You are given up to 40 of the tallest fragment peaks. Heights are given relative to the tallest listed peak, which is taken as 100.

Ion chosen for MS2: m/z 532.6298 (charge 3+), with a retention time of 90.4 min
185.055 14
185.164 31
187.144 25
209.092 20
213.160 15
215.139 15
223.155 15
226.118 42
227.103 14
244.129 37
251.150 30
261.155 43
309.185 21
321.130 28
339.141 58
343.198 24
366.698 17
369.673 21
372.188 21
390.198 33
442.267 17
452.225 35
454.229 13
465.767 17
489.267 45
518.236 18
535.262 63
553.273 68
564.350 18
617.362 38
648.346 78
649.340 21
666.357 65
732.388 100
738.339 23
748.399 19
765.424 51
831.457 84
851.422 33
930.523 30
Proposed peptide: SNHLTIVVDKVENK
Match confidence: 99%
Other candidates: none
Molecular formula: C69H118N20O23 | Monoisotopic mass: 1594.8679 Da | Intensity explained: 84% | Backbone bonds with an ion: 10 of 13 | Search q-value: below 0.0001 | Species: Chlorobaculum tepidum | Precursor neutral mass: 1594.868 Da | Order not shown by the fragments: S1-H3, N13-K14
Fragment assignments: 261.155 = y2; 390.198 = y3; 489.267 = y4; 617.362 = y5; 309.185 = y5++; 732.388 = y6; 366.698 = y6++; 831.457 = y7; 930.523 = y8; 465.767 = y8++; 339.141 = b3; 452.225 = b4; 553.273 = b5; 666.357 = b6; 765.424 = b7; 244.129 = y2-NH3; 372.188 = y3-H2O; 185.055 = b2-NH3; 321.130 = b3-H2O; 535.262 = b5-H2O; 648.346 = b6-H2O; 748.399 = b7-NH3; 185.164 = internal-IV-CO; 187.144 = internal-LT-CO; 213.160 = internal-IV; 215.139 = internal-LT; 223.155 = internal-HL-CO; 251.150 = internal-HL; 343.198 = internal-VDK; 442.267 = internal-VVDK

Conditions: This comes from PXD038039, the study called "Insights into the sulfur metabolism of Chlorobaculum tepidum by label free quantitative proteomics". Sample origin: Chlorobaculum tepidum TLS. Sample details: material: whole cell lysate; time: 20 hours post incubation. The protease here was trypsin. MS/MS fragmentation: HCD.